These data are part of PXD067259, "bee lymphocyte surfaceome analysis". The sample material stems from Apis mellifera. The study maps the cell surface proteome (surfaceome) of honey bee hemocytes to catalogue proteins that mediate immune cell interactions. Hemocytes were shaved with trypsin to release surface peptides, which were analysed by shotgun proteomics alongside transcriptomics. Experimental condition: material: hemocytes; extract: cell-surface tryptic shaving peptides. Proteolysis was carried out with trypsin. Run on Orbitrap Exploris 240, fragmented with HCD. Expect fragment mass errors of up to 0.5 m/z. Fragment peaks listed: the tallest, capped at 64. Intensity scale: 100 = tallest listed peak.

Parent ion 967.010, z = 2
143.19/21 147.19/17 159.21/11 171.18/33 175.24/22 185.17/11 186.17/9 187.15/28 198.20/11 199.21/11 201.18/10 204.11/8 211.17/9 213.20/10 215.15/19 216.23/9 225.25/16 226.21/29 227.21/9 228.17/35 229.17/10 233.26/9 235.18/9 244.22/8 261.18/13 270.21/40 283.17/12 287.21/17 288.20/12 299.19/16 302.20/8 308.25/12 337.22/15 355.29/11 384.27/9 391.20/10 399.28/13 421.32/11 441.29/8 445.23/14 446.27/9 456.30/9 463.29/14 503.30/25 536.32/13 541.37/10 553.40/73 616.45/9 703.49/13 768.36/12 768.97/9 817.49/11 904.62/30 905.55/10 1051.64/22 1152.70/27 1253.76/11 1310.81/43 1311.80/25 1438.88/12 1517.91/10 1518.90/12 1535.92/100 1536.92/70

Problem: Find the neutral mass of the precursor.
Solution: The value is 1932.005 Da, the product of (m/z − 1.00728) and 2.

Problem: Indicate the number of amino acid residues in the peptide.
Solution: Its length is 18 residues.

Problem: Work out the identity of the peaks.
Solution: 175.24 (y(1)); 503.30 (y(4)); 616.45 (y(5)); 703.49 (y(6)); 817.49 (y(7)); 904.62 (y(8)); 1051.64 (y(9)); 1152.70 (y(10)); 1253.76 (y(11)); 1310.81 (y(12)); 1438.88 (y(13)); 1535.92 (y(14)); 171.18 (b(2)); 270.21 (b(3)); 1517.91 (b(15)); 399.28 (y(3)-NH3); 143.19 (a(2)); 905.55 (y(8) 13C); 1311.80 (y(12) 13C); 1536.92 (y(14) 13C)

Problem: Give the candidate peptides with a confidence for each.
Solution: GLVQPQGTTFSNSISQLR
Confidence: almost certain, 99%